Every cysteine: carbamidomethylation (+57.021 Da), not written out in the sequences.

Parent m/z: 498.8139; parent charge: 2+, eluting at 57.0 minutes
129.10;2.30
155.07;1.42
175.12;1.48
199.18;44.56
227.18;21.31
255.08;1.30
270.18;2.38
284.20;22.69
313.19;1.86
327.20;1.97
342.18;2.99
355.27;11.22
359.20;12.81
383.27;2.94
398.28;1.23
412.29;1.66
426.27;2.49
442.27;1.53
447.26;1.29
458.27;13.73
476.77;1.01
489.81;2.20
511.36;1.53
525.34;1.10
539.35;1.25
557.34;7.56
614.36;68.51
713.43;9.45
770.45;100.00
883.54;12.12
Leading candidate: ILGVGVVPSR [99%]
Mods: none; Calculated mass: 995.6128 Da; Precursor error: +0.5 ppm; Cleavages seen: 8 of 9; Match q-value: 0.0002; Protein's organism: Dehalococcoides mccartyi; Residues whose order the peaks leave open: P8-S9
Fragment annotation:
129.10;2.30 (?)
155.07;1.42 (?)
175.12;1.48 (y1)
199.18;44.56 (a2)
227.18;21.31 (b2)
255.08;1.30 (?)
270.18;2.38 (LGV internal)
284.20;22.69 (b3)
313.19;1.86 (GVGV internal)
327.20;1.97 (LGVG internal)
342.18;2.99 (y3-17)
355.27;11.22 (a4)
359.20;12.81 (y3)
383.27;2.94 (b4)
398.28;1.23 (?)
412.29;1.66 (?)
426.27;2.49 (?)
442.27;1.53 (y9^2+)
447.26;1.29 (?)
458.27;13.73 (y4)
476.77;1.01 (?)
489.81;2.20 (precursor-18^2+)
511.36;1.53 (a6)
525.34;1.10 (?)
539.35;1.25 (b6)
557.34;7.56 (y5)
614.36;68.51 (y6)
713.43;9.45 (y7)
770.45;100.00 (y8)
883.54;12.12 (y9)

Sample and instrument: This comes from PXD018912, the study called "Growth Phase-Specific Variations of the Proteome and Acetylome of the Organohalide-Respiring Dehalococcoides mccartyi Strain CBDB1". The sample derives from Dehalococcoides mccartyi CBDB1. Sample details: strain: CBDB1; material: cells; medium: carbonate-buffered synthetic medium with acetate, hydrogen and 1,2,3-trichlorobenzene. The digest was prepared with trypsin.